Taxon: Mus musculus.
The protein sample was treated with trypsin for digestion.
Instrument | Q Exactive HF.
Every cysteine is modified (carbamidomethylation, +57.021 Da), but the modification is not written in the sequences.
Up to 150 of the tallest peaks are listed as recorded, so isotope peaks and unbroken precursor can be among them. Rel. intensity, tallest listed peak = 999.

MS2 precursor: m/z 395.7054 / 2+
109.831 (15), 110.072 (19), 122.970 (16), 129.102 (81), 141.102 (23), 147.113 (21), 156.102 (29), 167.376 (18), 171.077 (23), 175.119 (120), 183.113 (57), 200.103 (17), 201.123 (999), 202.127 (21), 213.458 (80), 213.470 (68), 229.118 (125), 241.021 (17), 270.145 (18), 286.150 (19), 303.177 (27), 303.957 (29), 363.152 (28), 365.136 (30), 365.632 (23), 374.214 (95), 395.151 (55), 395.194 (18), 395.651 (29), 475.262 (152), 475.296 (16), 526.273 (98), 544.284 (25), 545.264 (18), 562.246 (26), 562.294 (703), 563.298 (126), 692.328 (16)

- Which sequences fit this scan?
  DLSTAQR, 0.99

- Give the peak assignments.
  175.119,y1
200.103,int(AQ)
201.123,a2
202.127,a2 iso1
229.118,b2
286.150,y2-NH3
303.177,y2
374.214,y3
475.262,y4
544.284,y5-H2O
545.264,y5-NH3
562.294,y5
563.298,y5 iso1

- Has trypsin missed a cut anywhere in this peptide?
  It has none.

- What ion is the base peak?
  At m/z 201.123: a2, corresponding to the first 2 residues (DL), charge 1+, minus CO.

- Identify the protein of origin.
  RIKEN cDNA 2900026A02 gene (2900026A02Rik, A0A1B0GR85), residues 843 to 849.

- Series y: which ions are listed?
  y1, y2, y3, y4 and y5.